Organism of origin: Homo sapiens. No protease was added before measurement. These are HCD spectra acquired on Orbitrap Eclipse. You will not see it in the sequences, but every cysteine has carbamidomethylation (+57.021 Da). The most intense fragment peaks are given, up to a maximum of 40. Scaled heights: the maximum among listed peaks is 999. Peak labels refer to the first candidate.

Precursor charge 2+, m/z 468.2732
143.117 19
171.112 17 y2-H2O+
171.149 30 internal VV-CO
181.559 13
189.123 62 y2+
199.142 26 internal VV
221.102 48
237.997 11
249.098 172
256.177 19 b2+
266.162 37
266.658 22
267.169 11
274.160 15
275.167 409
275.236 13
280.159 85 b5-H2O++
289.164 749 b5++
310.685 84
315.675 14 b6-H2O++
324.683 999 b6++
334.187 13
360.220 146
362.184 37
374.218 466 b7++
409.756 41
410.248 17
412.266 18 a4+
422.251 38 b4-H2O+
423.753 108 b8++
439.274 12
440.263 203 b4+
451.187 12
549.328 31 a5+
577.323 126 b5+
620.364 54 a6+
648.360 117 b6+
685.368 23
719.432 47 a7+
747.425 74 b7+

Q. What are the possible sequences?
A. RVPSHAVVA 99%

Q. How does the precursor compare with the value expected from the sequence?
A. The theoretical value, m/z 468.2747, yields a relative error of -3.2 ppm.